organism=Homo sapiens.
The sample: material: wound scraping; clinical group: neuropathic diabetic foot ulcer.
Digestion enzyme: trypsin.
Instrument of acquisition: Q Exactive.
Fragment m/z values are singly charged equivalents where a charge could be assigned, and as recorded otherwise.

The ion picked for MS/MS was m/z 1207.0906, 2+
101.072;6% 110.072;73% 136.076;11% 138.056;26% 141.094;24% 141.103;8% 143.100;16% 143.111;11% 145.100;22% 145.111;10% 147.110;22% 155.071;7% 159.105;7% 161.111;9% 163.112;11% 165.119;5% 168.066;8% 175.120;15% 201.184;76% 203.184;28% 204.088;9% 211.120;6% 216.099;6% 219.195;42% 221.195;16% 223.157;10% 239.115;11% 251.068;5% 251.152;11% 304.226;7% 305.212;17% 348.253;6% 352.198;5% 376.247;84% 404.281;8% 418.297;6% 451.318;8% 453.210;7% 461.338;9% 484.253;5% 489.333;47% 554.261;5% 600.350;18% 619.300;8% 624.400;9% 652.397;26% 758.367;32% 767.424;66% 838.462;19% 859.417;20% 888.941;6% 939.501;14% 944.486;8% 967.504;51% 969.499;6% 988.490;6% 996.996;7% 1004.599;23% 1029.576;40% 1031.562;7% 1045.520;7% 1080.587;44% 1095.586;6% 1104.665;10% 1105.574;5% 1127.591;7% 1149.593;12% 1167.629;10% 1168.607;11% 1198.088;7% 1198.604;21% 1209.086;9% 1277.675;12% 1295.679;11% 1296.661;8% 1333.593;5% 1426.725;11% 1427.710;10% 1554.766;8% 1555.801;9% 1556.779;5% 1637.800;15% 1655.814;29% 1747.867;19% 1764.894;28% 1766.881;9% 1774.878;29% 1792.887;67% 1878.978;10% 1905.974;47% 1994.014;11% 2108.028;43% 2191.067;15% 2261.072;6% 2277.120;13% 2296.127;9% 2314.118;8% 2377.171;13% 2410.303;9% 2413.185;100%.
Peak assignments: 758.37 = y7, 859.42 = y8, 1333.59 = y12, 376.25 = b1, 489.33 = b2, 652.40 = b3, 767.42 = b4, 838.46 = b5, 967.50 = b6, 1080.59 = b7, 1167.63 = b8, 1295.68 = b9, 1426.73 = b10, 1554.77 = b11, 1655.81 = b12, 1792.89 = b13, 1905.97 = b14, 997.00 = b15^2+, 2108.03 = b16, 2296.13 = b18, 1149.59 = b8-18, 1277.68 = b9-18, 1637.80 = b12-18, 1774.88 = b13-18, 944.49 = b14-18^2+, 988.49 = b15-17^2+, 1045.52 = b16-18^2+, 2191.07 = b17-18, 348.25 = a1, 461.34 = a2, 624.40 = a3, 1764.89 = a13, 1198.09 = p-18^2+, 2413.19 = p, 211.12 = internal TH-28, 216.10 = internal SQ, 223.16 = internal HI-28, 239.12 = internal TH, 251.15 = internal HI, 352.20 = internal THI, 453.21 = internal HISD, 101.07 = Imm-Q, 110.07 = Imm-H, 136.08 = Imm-Y, 305.21 = cleaved tag
Match: [iTRAQ8plex]-ALYDAELSQMQTHISDTSV [firm, 99%]
Modified residues: an iTRAQ 8-plex tag on the N-terminus | Molecular formula: C96[13C]7H165N26[15N]O37S | Theoretical neutral mass: 2412.1786 Da | Precursor error: -4.9 ppm | Bond coverage: 17 of 18 | Specificity: one end was not made by the enzyme | Stretches of unproven order: T17-S18